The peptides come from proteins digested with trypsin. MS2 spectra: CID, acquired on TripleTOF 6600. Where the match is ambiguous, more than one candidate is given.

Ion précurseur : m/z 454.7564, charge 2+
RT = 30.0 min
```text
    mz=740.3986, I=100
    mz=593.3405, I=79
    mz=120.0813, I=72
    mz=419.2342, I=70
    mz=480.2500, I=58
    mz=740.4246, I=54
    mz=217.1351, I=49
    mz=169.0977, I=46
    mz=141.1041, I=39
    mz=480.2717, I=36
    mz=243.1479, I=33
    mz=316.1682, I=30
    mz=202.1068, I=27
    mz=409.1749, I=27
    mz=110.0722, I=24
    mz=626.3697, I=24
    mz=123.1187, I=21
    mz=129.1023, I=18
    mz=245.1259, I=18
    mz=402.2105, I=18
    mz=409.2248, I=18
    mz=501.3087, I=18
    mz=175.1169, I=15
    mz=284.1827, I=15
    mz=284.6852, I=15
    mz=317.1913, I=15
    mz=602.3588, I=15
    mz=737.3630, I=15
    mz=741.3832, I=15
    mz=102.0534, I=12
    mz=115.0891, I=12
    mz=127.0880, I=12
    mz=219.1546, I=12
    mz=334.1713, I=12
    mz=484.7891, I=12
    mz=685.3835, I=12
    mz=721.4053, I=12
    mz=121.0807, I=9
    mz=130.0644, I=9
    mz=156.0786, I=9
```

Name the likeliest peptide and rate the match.
APFIAAYR
Confidence: 99%

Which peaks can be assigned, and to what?
120.0813,F immonium
141.1041,a2+
169.0977,b2+
175.1169,y1+
217.1351,internal PF-CO
245.1259,internal PF
316.1682,b3+
409.2248,y3+
419.2342,y7++
480.2500,y4+
593.3405,y5+
740.3986,y6+

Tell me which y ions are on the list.
y1, y3, y4, y5, y6 and y7.

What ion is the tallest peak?
m/z: 740.3986 | Ion: y6+ | Description: the last 6 residues (FIAAYR), charge 1+

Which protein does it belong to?
Xyloglucan endotransglucosylase/hydrolase (LOC115712815, A0A803PC13), residues 215 to 222 (not unique: other genes encoding it, 1).